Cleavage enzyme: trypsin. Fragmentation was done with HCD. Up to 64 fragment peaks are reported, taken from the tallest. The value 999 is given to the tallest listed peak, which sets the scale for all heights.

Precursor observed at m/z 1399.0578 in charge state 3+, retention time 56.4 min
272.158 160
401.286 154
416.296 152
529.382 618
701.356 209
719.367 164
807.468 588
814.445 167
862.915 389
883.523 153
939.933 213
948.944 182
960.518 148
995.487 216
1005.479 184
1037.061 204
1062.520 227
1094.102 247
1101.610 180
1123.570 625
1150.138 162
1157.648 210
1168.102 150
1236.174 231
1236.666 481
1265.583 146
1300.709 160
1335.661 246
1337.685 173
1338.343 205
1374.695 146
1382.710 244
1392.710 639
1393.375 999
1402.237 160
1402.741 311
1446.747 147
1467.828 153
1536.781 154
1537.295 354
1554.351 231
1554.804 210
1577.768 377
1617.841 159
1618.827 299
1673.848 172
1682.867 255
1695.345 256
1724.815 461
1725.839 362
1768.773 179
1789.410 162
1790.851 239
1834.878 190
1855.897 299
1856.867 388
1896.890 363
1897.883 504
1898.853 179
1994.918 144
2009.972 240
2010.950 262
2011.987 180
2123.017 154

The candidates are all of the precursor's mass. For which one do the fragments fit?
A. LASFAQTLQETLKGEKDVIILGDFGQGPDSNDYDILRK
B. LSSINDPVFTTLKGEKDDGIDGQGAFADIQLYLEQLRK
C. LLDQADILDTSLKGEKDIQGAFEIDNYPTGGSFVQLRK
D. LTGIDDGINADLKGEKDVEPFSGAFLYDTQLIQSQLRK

The peptide is LASFAQTLQETLKGEKDVIILGDFGQGPDSNDYDILRK (A). b and y ions that find a matching peak: 26 for A, 2 for B, 1 for C and 2 for D.

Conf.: near certain
Peak assignments: 416.30: y(3) +LRK, 529.38: y(4) +I, 807.47: y(6) +YD, 1123.57: y(9) +SND, 1335.66: y(11) +PD, 1577.77: y(14) +GQG, 1724.82: y(15) +F, 862.92: y(15)++, 1896.89: y(17) +GD, 948.94: y(17)++, 2009.97: y(18) +L, 1005.48: y(18)++, 2123.02: y(19) +I, 1168.10: y(21)++ +VI, 1382.71: y(25)++, 1446.75: y(26)++ +K, 1789.41: y(32)++, 1337.69: y(36)+++, 272.16: b(3) +LAS, 719.37: b(7), 960.52: b(9) +LQ, 1617.84: b(15), 1037.06: b(19)++, 1150.14: b(21)++ +IL, 1236.17: b(23)++ +GD, 1402.24: b(26)++ +FGQ, 1536.78: b(29)++ +GPD, 939.93: y(17)-H2O++, 1673.85: y(30)-NH3++, 701.36: b(7)-H2O, 814.45: b(8)-H2O, 1300.71: b(24)-H2O++, 1393.38: p-NH3+++, 1236.67: b(23)++ isotope, 1402.74: b(26)++ isotope, 1537.30: b(29)++ isotope, 1897.88: y(17) isotope